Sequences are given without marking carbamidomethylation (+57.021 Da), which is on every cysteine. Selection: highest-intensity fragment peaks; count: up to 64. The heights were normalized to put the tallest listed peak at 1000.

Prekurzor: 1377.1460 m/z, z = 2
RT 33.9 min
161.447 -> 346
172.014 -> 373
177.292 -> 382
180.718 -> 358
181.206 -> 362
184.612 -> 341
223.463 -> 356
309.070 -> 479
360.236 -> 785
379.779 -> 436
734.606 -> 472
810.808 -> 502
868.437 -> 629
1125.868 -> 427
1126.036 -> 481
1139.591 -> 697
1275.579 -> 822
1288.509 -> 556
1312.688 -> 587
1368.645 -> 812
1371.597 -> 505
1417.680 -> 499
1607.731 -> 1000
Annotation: y3 at 360.236, y8 at 868.437, y11 at 1139.591, y13 at 1417.680, p-17(2+) at 1368.645
Possible peptides:
* IEGAGMAFESETIDYGTIAHNADGKR (0.60)

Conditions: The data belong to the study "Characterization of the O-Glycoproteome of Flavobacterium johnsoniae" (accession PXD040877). Sample source (organism): Flavobacterium johnsoniae UW101. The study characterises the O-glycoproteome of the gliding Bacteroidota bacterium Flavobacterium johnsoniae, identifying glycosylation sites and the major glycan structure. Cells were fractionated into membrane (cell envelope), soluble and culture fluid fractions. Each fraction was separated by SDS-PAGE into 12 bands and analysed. The digestion used trypsin. Acquired on Orbitrap Fusion Lumos.